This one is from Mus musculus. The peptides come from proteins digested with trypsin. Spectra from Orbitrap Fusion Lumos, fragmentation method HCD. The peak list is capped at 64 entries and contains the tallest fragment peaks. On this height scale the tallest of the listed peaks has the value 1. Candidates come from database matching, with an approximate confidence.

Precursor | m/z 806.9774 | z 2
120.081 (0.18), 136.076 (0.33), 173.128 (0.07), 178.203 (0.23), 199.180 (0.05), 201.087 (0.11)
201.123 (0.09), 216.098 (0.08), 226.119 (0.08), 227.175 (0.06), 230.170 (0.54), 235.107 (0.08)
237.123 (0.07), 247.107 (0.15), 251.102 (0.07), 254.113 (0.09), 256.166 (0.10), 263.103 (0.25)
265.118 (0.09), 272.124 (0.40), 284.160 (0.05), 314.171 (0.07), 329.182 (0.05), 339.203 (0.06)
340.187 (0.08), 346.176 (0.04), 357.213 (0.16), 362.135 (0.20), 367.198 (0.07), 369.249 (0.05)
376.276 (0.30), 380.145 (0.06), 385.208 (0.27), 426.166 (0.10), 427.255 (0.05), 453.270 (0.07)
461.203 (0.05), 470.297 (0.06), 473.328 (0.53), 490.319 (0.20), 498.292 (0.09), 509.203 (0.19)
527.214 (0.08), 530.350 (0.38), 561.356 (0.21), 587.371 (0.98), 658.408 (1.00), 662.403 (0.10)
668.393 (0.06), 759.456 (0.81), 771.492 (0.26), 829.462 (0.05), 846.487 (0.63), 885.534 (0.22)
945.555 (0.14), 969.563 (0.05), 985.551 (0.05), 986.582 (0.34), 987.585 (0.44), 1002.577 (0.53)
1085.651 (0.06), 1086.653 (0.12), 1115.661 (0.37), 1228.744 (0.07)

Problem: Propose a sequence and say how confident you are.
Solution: EAALILGVSPTANK[TMT6plex] 0.99

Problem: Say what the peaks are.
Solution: {"201.087": "b2", "230.170": "whole tag", "254.113": "b3-H2O", "256.166": "int. AAL", "272.124": "b3", "284.160": "int. VSP", "357.213": "a4", "367.198": "b4-H2O", "369.249": "int. AALI", "376.276": "y1", "385.208": "b4", "470.297": "a5", "490.319": "y2", "498.292": "b5", "561.356": "y3", "662.403": "y4", "668.393": "b7", "759.456": "y5", "829.462": "y6-NH3", "846.487": "y6", "945.555": "y7", "985.551": "y8-NH3", "1002.577": "y8", "1115.661": "y9", "1228.744": "y10"}

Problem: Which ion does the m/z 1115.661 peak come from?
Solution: What appears at m/z 1115.661 is y9, namely the last 9 residues (LGVSPTANK), charge 1+.

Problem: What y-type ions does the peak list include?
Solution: y1, y2, y3, y4, y5, y6, y7, y8, y9 and y10.

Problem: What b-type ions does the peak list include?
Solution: b2, b3, b4, b5 and b7.

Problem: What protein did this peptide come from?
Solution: Mitochondrial import inner membrane translocase subunit TIM14 (Dnajc19, Q9CQV7), residues 62 to 75.